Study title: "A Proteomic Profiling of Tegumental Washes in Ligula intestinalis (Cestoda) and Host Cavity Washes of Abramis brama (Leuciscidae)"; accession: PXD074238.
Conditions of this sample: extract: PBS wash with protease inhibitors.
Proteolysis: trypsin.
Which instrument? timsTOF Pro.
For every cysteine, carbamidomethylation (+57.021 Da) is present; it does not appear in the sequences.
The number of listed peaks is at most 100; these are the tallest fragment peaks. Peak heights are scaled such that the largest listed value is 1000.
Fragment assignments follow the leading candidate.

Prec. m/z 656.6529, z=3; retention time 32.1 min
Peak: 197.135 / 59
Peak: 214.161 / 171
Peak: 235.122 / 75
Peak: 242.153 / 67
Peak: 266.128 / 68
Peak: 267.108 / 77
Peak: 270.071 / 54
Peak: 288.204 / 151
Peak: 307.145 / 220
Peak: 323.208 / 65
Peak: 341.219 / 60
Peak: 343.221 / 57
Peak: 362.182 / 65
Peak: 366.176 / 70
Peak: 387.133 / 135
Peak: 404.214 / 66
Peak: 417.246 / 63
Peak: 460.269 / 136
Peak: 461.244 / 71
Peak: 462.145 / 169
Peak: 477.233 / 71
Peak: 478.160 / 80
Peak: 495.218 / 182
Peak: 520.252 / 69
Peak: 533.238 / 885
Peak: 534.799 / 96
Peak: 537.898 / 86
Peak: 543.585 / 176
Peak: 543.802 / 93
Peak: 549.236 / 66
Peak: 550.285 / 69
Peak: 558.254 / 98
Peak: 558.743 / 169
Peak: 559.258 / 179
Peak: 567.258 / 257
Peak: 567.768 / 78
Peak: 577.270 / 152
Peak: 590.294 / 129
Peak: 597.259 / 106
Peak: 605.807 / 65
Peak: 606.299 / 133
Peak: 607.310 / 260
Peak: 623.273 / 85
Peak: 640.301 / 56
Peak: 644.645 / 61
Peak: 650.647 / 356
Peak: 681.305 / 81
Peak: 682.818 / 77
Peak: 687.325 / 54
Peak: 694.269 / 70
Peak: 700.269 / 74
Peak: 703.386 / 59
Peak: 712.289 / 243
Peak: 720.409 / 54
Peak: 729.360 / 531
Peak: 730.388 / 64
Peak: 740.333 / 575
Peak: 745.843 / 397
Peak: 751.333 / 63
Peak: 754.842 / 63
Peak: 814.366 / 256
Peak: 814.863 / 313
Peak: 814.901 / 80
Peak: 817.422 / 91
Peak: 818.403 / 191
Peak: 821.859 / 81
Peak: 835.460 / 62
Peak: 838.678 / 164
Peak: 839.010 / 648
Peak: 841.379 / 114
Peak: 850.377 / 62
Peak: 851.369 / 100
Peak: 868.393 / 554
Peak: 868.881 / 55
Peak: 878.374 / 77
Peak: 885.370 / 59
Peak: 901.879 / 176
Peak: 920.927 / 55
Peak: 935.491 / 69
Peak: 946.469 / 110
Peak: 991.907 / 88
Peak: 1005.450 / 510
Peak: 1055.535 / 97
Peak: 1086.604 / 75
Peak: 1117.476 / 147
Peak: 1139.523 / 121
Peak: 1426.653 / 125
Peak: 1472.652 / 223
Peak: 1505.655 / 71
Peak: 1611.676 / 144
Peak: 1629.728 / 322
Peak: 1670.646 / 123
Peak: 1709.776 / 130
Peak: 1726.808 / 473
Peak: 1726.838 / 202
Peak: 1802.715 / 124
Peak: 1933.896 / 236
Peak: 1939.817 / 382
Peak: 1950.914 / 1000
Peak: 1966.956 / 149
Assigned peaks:
y2 288.204
y3 417.246
y4 577.270
y5 740.333
y6 868.393
y7 1005.450
y8^2+ 567.258
y10^2+ 681.305
y11^2+ 745.843
y12^2+ 814.366
y13 1726.808
b2 242.153
b3 341.219
b5 607.310
b6 720.409
y4-H2O 559.258
y6-H2O 850.377
y6-NH3 851.369
y8-H2O^2+ 558.254
y8-NH3^2+ 558.743
y11-H2O 1472.652
y13-NH3 1709.776
b3-H2O 323.208
b4-H2O 460.269
b4-NH3 461.244
b5-NH3 590.294
b6-NH3 703.386
b7-H2O 817.422
b7-NH3 818.403
b8-NH3 946.469
b10-H2O^2+ 605.807
b10-NH3^2+ 606.299
b11-H2O^2+ 687.325
prec-H2O^3+ 650.647
int(VHE) 366.176
int(HELD) 495.218
y12^2+ isotope 814.863
Interpretation: QLVHELDQHQYCELR (confidence 0.99)
Elemental formula: C84H130N26O27S
Error: +2.5 ppm
Measured neutral mass: 1966.937 Da
Residues the ladder does not order: Q1-L2, L14-R15